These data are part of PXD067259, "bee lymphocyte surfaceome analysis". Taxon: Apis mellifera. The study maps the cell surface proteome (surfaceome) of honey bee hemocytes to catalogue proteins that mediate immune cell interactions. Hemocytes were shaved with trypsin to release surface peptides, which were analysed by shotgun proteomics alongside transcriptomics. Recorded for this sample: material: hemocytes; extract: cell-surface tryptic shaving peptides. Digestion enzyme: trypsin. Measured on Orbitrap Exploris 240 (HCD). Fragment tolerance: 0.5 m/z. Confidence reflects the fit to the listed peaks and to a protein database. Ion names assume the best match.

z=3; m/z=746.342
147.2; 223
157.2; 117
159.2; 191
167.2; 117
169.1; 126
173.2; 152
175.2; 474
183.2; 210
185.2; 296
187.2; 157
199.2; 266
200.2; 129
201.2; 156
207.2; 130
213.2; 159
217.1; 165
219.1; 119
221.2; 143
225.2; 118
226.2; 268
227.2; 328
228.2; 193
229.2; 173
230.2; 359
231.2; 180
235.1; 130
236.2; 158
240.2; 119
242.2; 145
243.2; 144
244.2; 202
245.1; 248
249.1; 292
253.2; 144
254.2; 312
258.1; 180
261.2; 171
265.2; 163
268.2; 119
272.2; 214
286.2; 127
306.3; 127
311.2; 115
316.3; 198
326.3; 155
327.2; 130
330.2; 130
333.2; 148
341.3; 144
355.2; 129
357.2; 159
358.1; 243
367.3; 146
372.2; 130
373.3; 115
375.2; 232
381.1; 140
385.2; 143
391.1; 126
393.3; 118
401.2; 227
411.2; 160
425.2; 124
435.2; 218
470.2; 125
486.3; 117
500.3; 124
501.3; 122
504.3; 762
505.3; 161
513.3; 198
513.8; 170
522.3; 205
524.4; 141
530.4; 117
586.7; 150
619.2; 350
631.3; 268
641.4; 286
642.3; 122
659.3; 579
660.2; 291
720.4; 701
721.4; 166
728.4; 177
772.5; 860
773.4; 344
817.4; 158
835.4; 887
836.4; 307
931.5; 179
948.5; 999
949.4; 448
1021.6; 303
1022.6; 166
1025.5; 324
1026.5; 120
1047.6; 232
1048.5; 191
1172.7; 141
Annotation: 175.2 [y(1)] | 375.2 [y(3)] | 504.3 [y(4)] | 619.2 [y(5)] | 720.4 [y(6)] | 835.4 [y(7)] | 948.5 [y(8)] | 1047.6 [y(9)] | 641.4 [y(11)^2] | 249.1 [b(2)] | 435.2 [b(4)] | 659.3 [b(6)] | 330.2 [b(6)^2] | 772.5 [b(7)] | 157.2 [y(1)-H2O] | 286.2 [y(2)-H2O] | 486.3 [y(4)-H2O] | 817.4 [y(7)-H2O] | 931.5 [y(8)-NH3] | 1025.5 [b(10)-H2O] | 221.2 [a(2)] | 631.3 [a(6)] | 522.3 [b(5) or b(10)^2] | 505.3 [y(4) 13C] | 660.2 [b(6) 13C] | 721.4 [y(6) 13C] | 773.4 [b(7) 13C] | 836.4 [y(7) 13C] | 949.4 [y(8) 13C] | 1026.5 [b(10)-H2O 13C] | 1048.5 [y(9) 13C]
Proposed peptide: [Gln->pyro-Glu]-QHGESHLPSSFVLDTDEAER 0.99
Elemental formula: C95H141N27O36
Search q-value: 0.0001
Source protein: Papilin isoform X2 (LOC413021, A0A7M7GU10)
Protein positions: 41-60
Protein's organism: Apis mellifera
Neutral mass: 2236.004 Da
Order taken from the database: Q1-H2, G3-E4, S5-H6, P8-S9, S10-F11, A18-E19